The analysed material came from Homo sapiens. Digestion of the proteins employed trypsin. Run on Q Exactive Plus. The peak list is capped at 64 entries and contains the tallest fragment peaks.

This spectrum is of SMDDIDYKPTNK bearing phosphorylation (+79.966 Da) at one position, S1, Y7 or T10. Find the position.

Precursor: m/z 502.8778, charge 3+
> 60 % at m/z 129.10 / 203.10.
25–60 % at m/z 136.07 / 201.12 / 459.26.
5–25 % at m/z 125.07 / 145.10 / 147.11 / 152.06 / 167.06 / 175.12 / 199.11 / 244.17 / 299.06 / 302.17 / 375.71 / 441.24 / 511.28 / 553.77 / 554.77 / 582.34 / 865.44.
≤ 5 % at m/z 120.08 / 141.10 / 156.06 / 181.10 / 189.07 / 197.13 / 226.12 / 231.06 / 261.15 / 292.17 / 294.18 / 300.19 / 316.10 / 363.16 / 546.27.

ion(s): y(6)^2+ at 375.71 and y(7) at 865.44 | fits: S1 | does not fit: Y7. Supporting ion data: y(6)^2+ at 375.71, y(4) at 459.26 and y(7) at 865.44. Fit: S1, not T10. The site is S1: S(+79.97)MDDIDYKPTNK.

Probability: 99%
Assignments: y(1) (147.11); y(2) (261.15); y(4) (459.26); y(5)^2+ (294.18); y(6)^2+ (375.71); y(7) (865.44); y(1)-H2O (129.10); y(4)-H2O (441.24); b(3)-H3PO4 (316.10)